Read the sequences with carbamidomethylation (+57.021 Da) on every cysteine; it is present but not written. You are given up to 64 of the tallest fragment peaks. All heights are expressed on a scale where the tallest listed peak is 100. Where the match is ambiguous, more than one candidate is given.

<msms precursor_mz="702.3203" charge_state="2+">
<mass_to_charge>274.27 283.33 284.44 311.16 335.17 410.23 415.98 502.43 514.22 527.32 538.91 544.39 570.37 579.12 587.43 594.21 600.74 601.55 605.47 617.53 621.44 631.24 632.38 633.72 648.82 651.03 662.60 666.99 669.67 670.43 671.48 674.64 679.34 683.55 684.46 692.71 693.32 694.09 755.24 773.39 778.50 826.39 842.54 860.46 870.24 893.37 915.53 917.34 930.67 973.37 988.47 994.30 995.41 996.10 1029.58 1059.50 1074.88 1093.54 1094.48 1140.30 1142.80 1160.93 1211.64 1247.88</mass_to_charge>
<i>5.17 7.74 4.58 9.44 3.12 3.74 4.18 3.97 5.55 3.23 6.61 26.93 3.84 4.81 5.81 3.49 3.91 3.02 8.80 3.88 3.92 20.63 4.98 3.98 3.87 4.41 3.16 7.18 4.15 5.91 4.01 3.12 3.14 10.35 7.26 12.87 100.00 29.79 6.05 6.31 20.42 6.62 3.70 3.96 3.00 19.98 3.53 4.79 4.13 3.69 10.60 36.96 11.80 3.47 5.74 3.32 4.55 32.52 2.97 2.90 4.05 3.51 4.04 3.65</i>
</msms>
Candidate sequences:
- FYVTDFSGAD(-18.01)GSR - about even, 45%
- FYVTDFSGADGS(-18.01)R - about even, 45%
Same sequence; the site is what is uncertain.
Protein: Ricin B lectin domain-containing protein (M408DRAFT_328562, A0A0C2XL12); Residues: 175-187
Assigned peaks (top candidate): b2 = 311.16 | b3 = 410.23 | y6-NH3 = 527.32 | y6 = 544.39 | y7 = 631.24 | y7 13C = 632.38 | precursor-H2O^2 = 693.32 | b6 = 773.39 | y8 = 778.50 | b7 = 860.46 | y9 = 893.37 | b8 = 917.34 | b9 = 988.47 | y10 = 994.30 | y10 13C = 995.41 | y11 = 1093.54 | y11 13C = 1094.48

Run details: In terms of species, the sample is from Serendipita vermifera MAFF 305830. Conditions of this sample: method: 2D LC-MS/MS, LTQ Orbitrap. Enzymatic digestion was performed using trypsin. Expect fragment mass errors of up to 0.5 m/z.